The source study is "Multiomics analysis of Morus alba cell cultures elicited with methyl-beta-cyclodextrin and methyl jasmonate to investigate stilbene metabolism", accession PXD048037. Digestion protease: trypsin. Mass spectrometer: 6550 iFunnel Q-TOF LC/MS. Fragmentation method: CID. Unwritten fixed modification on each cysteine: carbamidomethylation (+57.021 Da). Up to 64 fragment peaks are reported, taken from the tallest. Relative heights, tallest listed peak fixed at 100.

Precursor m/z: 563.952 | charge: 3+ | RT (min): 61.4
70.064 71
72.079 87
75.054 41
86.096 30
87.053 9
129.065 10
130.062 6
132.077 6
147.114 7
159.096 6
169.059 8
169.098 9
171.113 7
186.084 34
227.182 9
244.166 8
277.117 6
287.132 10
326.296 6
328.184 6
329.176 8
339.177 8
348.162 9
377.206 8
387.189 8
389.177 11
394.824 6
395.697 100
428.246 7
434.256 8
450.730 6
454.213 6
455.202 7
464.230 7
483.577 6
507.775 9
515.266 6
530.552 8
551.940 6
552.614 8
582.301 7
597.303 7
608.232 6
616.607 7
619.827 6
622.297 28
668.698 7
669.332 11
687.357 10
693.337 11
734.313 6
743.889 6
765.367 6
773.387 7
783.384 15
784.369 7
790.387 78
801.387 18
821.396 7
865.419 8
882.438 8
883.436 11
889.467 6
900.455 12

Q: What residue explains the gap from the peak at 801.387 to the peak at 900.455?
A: gap=99.068; residue=valine (V); residue mass=99.068

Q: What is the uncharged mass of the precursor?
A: By the relation M = (m/z − 1.00728) × 3, M is 1688.834 Da.

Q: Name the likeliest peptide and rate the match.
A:
- GQTWTLNVPAGTSMAR (prob. 99%)

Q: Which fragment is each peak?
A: 464.230 y_4+; 622.297 y_6+; 693.337 y_7+; 790.387 y_8+; 395.697 y_8++; 889.467 y_9+; 186.084 b_2+; 287.132 b_3+; 687.357 b_6+; 801.387 b_7+; 900.455 b_8+; 387.189 y_8-NH3++; 743.889 y_14-H2O++; 169.059 b_2-NH3+; 455.202 b_4-H2O+; 669.332 b_6-H2O+; 783.384 b_7-H2O+; 784.369 b_7-NH3+; 882.438 b_8-H2O+; 883.436 b_8-NH3+; 129.065 int(AG); 169.098 int(PA); 70.064 immonium P; 72.079 immonium V; 86.096 immonium L/I